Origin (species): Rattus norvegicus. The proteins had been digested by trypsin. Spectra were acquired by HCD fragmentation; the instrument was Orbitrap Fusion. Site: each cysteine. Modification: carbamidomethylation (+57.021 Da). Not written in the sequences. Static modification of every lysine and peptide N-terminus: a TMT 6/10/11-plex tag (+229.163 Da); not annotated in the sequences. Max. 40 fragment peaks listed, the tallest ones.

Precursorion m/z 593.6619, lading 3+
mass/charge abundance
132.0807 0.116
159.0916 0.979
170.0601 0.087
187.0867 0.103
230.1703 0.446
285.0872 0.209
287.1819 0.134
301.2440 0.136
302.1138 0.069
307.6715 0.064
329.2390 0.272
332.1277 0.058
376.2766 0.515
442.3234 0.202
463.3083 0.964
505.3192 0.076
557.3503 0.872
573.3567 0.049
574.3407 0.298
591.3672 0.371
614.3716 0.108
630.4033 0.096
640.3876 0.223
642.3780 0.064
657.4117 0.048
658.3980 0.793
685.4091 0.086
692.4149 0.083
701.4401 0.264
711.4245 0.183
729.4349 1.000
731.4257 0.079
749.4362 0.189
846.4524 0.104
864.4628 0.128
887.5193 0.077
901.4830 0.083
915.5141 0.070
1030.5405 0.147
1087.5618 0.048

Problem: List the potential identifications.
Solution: VLDTAWDGTQSK
Posterior probability: 99%

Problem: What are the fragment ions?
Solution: 159.09 imm. W | 230.17 tag ion | 287.18 y3-H2O++ | 301.24 a1 | 302.11 internal WD | 329.24 b1 | 376.28 y1 | 442.32 b2 | 463.31 y2 | 557.35 b3 | 573.36 y3-H2O | 574.34 y3-NH3 | 591.37 y3 | 630.40 a4 | 640.39 b4-H2O | 658.40 b4 | 692.41 y4 | 701.44 a5 | 711.42 b5-H2O | 729.43 b5 | 731.43 y5-H2O | 749.44 y5 | 846.45 y6-H2O | 864.46 y6 | 887.52 a6 | 915.51 b6 | 1030.54 b7 | 1087.56 b8

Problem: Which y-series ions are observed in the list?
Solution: y1, y2, y3, y4, y5 and y6.

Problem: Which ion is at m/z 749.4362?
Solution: At m/z 749.4362 the ion is y5, which denotes the last 5 residues (GTQSK), charge 1+.

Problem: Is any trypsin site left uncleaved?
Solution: No.

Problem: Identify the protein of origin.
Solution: Spectrin beta chain, non-erythrocytic 2 (Sptbn2, Q9QWN8), residues 2118 to 2129.